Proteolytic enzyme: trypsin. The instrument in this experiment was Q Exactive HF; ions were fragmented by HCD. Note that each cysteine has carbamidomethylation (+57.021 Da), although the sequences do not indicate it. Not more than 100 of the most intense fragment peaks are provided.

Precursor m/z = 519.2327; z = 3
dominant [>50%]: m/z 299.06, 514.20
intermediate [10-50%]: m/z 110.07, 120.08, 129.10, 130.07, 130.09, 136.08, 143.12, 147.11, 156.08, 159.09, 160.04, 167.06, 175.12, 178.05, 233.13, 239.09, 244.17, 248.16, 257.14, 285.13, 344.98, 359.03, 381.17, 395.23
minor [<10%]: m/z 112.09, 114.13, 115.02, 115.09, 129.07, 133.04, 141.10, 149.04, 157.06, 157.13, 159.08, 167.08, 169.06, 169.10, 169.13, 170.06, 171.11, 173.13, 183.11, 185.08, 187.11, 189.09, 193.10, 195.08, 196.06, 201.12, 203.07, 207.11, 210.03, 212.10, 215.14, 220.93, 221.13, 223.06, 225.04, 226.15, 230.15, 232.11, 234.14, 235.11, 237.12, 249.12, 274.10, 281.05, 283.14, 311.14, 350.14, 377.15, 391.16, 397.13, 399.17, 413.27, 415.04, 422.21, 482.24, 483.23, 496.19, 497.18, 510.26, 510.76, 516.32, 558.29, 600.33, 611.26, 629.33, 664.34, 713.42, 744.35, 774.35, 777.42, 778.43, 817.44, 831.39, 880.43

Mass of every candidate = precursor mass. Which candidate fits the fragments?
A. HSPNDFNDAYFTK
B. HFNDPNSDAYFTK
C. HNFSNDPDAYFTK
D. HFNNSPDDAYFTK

The peptide is HFNDPNSDAYFTK (B). Matched b and y ions: 6 for A, 11 for B, 7 for C and 8 for D.

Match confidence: 99%
Annotation: 147.11 y1, 248.16 y2, 395.23 y3, 558.29 y4, 629.33 y5, 744.35 y6, 831.39 y7, 285.13 b2, 399.17 b3, 514.20 b4, 611.26 b5, 129.10 y1-H2O, 130.09 y1-NH3, 230.15 y2-H2O, 381.17 b3-H2O, 496.19 b4-H2O, 497.18 b4-NH3, 257.14 a2, 274.10 int(SDA), 350.14 int(DAY), 377.15 int(FND), 110.07 immonium H, 120.08 immonium F, 136.08 immonium Y